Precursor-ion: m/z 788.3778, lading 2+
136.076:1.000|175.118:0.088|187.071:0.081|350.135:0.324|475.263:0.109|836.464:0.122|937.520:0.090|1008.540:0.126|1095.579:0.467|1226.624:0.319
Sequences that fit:
- DAYMSATYVVGKDR, 0.99
Mass error: +0.7 ppm; Matched intensity: 100%; Neutral mass: 1574.741 Da; Residues whose order the peaks leave open: D1-A2, Y8-V10, G11-D13
Annotated peaks:
imm. Y: 136.076
y10: 1095.579
b3: 350.135
y11: 1226.624
y9: 1008.540
y7: 836.464
y4: 475.263
y8: 937.520
y1: 175.118
b2: 187.071

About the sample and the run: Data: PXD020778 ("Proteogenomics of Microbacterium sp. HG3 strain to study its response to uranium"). organism=Microbacterium sp. Experimental condition: strain: HG3. Protein digestion was performed with trypsin. Source instrument: Q Exactive HF.